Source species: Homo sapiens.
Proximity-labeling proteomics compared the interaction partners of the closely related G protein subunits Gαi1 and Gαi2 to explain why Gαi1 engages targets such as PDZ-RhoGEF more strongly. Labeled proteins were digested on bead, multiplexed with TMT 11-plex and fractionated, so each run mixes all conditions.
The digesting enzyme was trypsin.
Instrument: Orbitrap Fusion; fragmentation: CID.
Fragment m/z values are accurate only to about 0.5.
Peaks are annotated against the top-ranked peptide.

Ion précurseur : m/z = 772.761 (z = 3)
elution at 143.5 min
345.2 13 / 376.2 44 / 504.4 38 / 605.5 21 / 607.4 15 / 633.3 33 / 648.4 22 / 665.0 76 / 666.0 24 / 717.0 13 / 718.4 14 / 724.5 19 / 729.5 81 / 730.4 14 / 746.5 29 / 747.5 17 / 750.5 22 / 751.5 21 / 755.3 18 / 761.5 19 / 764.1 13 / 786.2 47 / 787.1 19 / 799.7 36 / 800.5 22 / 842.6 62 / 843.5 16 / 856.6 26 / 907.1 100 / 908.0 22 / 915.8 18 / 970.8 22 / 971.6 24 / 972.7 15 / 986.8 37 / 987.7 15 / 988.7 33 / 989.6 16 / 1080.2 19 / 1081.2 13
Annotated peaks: 376.2 = y1, 504.4 = y2, 633.3 = y3, 746.5 = y4, 988.7 = y6, 986.8 = y14++, 345.2 = b1, 607.4 = b8++, 665.0 = b9++, 786.2 = b11++, 907.1 = b13++, 729.5 = b4 or b10++, 842.6 = b5 or b12++, 747.5 = y4 M+1, 989.6 = y6 M+1
Best hit: [+229.1629]-DIRDLLEEDELLEQK[+229.1629] [high, 99%]
Calculated monoisotopic mass: 2315.2626 Da; Explained intensity: 57%; Cleavages seen: 7 of 14; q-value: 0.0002; Order taken from the database: I2-E8, E10-L11